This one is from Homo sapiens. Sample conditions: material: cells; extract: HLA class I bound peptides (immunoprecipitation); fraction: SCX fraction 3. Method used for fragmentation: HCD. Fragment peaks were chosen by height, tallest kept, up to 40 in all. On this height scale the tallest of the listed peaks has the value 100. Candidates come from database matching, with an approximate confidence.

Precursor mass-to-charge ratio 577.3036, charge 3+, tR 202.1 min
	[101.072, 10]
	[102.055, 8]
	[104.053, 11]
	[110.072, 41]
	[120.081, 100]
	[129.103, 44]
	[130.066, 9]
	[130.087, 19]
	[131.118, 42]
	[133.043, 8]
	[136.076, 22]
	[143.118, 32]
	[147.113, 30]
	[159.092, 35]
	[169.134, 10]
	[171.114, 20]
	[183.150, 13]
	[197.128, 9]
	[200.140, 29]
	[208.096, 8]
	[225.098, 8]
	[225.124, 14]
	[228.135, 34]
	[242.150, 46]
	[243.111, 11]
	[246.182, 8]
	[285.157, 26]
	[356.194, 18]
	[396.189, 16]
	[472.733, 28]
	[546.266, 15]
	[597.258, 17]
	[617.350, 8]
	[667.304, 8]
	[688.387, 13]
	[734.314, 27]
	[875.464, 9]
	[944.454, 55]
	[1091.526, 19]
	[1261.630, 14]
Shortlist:
* IQNLGLFPIHGMMMK | 0.99
Molecular formula: C78H128N20O18S3; Calculated monoisotopic mass: 1728.8878 Da; Explained intensity: 75%; Protein: Integrin alpha-11 (ITGA11, Q9UKX5); Location: 992-1006; Neutral mass: 1728.889 Da; Order not shown by the fragments: I1-Q2, G5-L6, P8-I9, G11-M14
Peak assignments:
| m/z | ion |
|---|---|
| 147.113 | y1+ +K |
| 597.258 | y5+ |
| 734.314 | y6+ +H |
| 944.454 | y8+ +PI |
| 472.733 | y8++ |
| 1091.526 | y9+ +F |
| 546.266 | y9++ |
| 1261.630 | y11+ +GL |
| 242.150 | b2+ +IQ |
| 356.194 | b3+ +N |
| 129.103 | y1-H2O+ |
| 130.087 | y1-NH3+ |
| 225.124 | b2-NH3+ |
| 143.118 | internal LG-CO |
| 171.114 | internal LG |
| 200.140 | internal NL-CO |
| 228.135 | internal NL |
| 243.111 | internal QN |
| 285.157 | internal NLG |
| 667.304 | internal PIHGMM |
| 101.072 | Imm-Q |
| 104.053 | Imm-M |
| 110.072 | Imm-H |
| 120.081 | Imm-F |